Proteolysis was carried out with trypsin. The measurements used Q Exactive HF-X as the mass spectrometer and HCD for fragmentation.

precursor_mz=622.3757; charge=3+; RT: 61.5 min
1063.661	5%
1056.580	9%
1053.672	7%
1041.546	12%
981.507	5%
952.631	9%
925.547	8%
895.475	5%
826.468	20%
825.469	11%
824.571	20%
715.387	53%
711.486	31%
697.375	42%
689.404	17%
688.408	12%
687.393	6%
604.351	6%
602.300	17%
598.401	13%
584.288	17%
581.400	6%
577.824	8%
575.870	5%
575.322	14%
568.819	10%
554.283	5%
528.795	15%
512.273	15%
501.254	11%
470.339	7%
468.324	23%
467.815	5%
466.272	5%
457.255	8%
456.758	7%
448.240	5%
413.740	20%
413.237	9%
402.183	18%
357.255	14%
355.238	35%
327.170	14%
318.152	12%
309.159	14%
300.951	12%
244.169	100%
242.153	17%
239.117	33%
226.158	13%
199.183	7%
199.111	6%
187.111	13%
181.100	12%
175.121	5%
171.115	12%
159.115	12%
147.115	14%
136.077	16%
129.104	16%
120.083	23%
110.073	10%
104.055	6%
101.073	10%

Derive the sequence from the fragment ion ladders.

For the precursor at m/z 622.3757 in charge state 3+, the neutral mass is 1864.105 Da.

y series (read from the C-terminus; start 19.018, water plus a proton):
y1 147.115: +128.097 = K
y2 244.169: +97.054 = P
y3 357.255: +113.086 = L/I
y4 470.339: +113.084 = L/I
y5 598.401: +128.062 = Q
y6 711.486: +113.085 = L/I
y7 824.571: +113.085 = L/I
y8 952.631: +128.060 = Q
y9 1053.672: +101.041 = T
Gap from the last y ion to MH+: 811.44 = residues left unassigned

The b ions, taken from the N-terminus, build up from a proton (1.007):
b2 239.117: +238.110 = maybe H + T; order not shown
b3 402.183: +163.066 = Y
b4 501.254: +99.071 = V
b5 602.300: +101.046 = T
b6 715.387: +113.087 = L/I
b 1041.546: +326.159 = residues left unassigned

b 715.387 plus y 1053.672 differs from the neutral mass plus two protons by 97.06 = P

So far the sequence reads {238.110}YVTLPTQLLQLLPK, with masses in place of the unread parts. Leu and Ile weigh the same, so both are written L.

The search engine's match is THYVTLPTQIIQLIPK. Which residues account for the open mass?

238.110 = TH (calculated 238.107)
Its calculated mass is 1864.082 Da, and the precursor gives 1864.105.

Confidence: 0.99
Fragment assignments: Q immonium = 101.073, H immonium = 110.073, y1-H2O+ = 129.104, Y immonium = 136.077, y1+ = 147.115, internal PT-CO = 171.115, internal PT-H2O = 181.100, internal PT = 199.111, y2-H2O+ = 226.158, b2+ = 239.117, internal QI = 242.153, y2+ = 244.169, internal PTQ-H2O = 309.159, internal PTQ = 327.170, internal QII = 355.238, y3+ = 357.255, b3+ = 402.183, b8-H2O++ = 448.240, internal IIQL = 468.324, y4+ = 470.339, b4+ = 501.254, b9-H2O++ = 512.273, b10-H2O++ = 568.819, y10++ = 575.870, b10++ = 577.824, b5-H2O+ = 584.288, y5+ = 598.401, b5+ = 602.300, a6+ = 687.393, b6-H2O+ = 697.375, y6+ = 711.486, b6+ = 715.387, y7+ = 824.571, b8-H2O+ = 895.475, y8+ = 952.631, b9+ = 1041.546, y9+ = 1053.672